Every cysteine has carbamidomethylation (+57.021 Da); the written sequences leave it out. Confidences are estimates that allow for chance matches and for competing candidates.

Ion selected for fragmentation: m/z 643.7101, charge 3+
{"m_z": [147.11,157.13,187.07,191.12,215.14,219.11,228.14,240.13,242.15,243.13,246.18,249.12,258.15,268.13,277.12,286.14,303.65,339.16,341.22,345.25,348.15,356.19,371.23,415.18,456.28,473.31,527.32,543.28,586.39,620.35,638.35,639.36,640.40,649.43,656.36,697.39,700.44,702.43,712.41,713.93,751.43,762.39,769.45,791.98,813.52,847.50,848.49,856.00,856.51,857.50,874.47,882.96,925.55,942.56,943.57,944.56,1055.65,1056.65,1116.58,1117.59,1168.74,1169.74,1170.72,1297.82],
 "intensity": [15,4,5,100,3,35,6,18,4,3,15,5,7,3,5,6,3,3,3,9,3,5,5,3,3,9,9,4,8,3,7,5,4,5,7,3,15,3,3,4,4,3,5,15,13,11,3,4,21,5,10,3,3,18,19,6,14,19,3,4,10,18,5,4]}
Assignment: AFEGVEKLIELNLQVVK
How sure: 0.99
Alternative assignments: n/a
PTMs: none | Formula: C89H149N21O26 | Calculated mass: 1928.0983 Da | Matched intensity: 70% | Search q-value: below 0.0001 | Stretches of unproven order: A1-F2, G4-K7
Matched peaks: 147.11 y(1), 187.07 int(EG), 191.12 a(2), 215.14 int(IE-CO), 219.11 b(2), 228.14 int(LN), 240.13 int(EK-H2O), 242.15 int(LQ), 243.13 int(IE), 246.18 y(2), 249.12 int(FE-CO), 258.15 int(EK), 268.13 int(EGV-H2O), 277.12 int(FE), 286.14 int(EGV), 341.22 int(LNL), 345.25 y(3), 348.15 b(3), 356.19 int(NLQ), 371.23 int(EKL), 415.18 int(EGVE), 456.28 y(4)-NH3, 473.31 y(4), 586.39 y(5), 640.40 y(11)-NH3++, 700.44 y(6), 813.52 y(7), 856.00 y(15)++, 874.47 b(8), 925.55 y(8)-NH3, 942.56 y(8), 943.57 y(8) isotope, 1055.65 y(9), 1056.65 y(9) isotope, 1168.74 y(10)

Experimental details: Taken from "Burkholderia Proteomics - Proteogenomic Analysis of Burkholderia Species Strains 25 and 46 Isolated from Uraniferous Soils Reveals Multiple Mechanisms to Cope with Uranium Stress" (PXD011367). Sampled organism(s): Burkholderia sp. H5.7(2011). Sample conditions: strain: SRS-46; genome: SAMN08567954; material: cells; treatment: untreated (no uranium); dose: 0 µM uranium; time: 1 day; medium: 4 M medium with 0.04% yeast extract. enzyme=trypsin. Acquisition instrument: Q Exactive.